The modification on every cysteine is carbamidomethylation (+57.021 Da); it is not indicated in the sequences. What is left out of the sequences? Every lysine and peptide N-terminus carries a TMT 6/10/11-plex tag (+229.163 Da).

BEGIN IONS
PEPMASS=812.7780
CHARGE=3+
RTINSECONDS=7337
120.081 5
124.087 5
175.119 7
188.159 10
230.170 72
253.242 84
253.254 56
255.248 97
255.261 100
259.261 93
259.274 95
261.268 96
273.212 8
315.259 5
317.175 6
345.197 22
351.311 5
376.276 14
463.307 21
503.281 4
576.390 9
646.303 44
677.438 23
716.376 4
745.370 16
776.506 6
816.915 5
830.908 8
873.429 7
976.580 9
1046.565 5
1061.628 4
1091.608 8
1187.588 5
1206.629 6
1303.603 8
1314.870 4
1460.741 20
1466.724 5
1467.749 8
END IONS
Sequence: DWDVQKDDAEVTLSK (confident)
Modified residues: only the fixed ones | Elemental formula: C99[13C]12H177N22[15N]3O35 | Theoretical neutral mass: 2435.3153 Da | Bond coverage: 12 of 14 | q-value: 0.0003 | From protein: Reverse transcriptase domain-containing protein (MGAL_10B089913, A0A8B6BZ12) | Protein positions: 389-403 | Order not fixed by the main ion series: W2-D3, A9-E10
Annotated peaks: 230.170: whole tag; 345.197: b(1); 376.276: y(1); 463.307: y(2); 503.281: a(2); 576.390: y(3); 646.303: b(3); 677.438: y(4); 716.376: internal-QKDD; 745.370: b(4); 776.506: y(5); 830.908: b(10)²⁺; 873.429: b(5); 976.580: y(7); 1046.565: y(14)²⁺; 1091.608: y(8); 1206.629: y(9); 1460.741: b(8)

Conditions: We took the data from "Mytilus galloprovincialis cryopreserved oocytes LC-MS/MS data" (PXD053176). Species sampled: Mytilus galloprovincialis. Sample details: material: oocytes; multiplexed conditions: seawater control, DMSO 1.5 M, ethylene glycol 1.5 M, each cryoprotectant with flash freezing or monitored slow freezing; fraction: 3. Protease: trypsin. Analysis was carried out on LTQ Orbitrap Elite.